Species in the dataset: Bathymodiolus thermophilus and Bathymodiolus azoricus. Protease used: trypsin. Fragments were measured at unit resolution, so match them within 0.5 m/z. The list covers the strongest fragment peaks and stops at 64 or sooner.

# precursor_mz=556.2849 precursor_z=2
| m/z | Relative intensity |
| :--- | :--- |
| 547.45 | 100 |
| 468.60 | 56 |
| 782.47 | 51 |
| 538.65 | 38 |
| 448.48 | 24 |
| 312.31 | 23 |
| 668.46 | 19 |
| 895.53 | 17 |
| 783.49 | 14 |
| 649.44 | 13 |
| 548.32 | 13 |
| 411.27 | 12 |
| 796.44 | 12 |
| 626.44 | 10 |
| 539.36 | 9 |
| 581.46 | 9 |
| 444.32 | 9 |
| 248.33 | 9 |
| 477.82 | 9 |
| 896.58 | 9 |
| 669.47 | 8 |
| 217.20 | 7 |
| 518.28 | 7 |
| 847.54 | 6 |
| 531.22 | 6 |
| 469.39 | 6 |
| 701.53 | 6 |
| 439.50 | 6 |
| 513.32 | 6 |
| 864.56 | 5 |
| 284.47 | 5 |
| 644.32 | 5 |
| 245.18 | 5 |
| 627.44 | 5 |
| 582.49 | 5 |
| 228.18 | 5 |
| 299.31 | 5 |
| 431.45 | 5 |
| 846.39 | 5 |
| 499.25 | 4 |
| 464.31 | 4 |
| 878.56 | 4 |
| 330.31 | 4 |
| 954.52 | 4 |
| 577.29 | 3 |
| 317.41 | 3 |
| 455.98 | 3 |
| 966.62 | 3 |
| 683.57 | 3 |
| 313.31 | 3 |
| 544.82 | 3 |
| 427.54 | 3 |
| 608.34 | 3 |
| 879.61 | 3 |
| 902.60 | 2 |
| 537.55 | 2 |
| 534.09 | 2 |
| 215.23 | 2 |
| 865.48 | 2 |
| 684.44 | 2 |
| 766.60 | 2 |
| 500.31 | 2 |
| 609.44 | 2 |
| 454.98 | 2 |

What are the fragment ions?
248.33 y2+; 411.27 y3+; 581.46 y5+; 668.46 y6+; 782.47 y7+; 895.53 y8+; 448.48 y8++; 217.20 b2+; 330.31 b3+; 444.32 b4+; 644.32 b6+; 701.53 b7+; 864.56 b8+; 878.56 y8-NH3+; 312.31 b3-H2O+; 513.32 b5-H2O+; 626.44 b6-H2O+; 847.54 b8-NH3+; 547.45 p-H2O++; 669.47 y6+ iso1; 783.49 y7+ iso1; 865.48 b8+ iso1; 879.61 y8-NH3+ iso1; 896.58 y8+ iso1

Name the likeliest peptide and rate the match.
{"DTINSIGYTK": 0.99}

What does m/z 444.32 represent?
m/z: 444.32 | Ion: b4+ | Description: the first 4 residues (DTIN), charge 1+

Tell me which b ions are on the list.
b2, b3, b4, b6, b7 and b8.

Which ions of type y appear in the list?
y2, y3, y5, y6, y7 and y8.